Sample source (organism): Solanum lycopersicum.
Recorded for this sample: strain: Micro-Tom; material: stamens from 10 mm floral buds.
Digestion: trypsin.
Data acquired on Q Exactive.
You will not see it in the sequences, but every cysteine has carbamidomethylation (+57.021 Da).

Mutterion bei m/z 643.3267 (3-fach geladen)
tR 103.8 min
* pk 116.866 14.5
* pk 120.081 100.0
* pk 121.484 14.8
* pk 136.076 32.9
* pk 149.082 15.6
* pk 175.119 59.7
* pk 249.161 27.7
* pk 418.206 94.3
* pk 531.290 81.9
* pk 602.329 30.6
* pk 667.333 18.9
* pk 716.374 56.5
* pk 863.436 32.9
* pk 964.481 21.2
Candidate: YLQNFVQATFNALGADR 90%
Mods: none | Monoisotopic mass: 1926.9588 Da | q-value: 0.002 | Protein: phosphoglucomutase (alpha-D-glucose-1,6-bisphosphate-dependent) (LOC101267885, A0A3Q7G087) | Location: 36-52 | Observed mass: 1926.958 Da | Termini: one end was not made by the enzyme | Residues the ladder does not order: Y1-A8, G14-D16
What each peak is:
| m/z | ion |
|---|---|
| 120.081 | Imm-F |
| 136.076 | Imm-Y |
| 175.119 | y1 |
| 249.161 | a2 |
| 418.206 | y4 |
| 531.290 | y5 |
| 602.329 | y6 |
| 716.374 | y7 |
| 863.436 | y8 |
| 964.481 | b8 |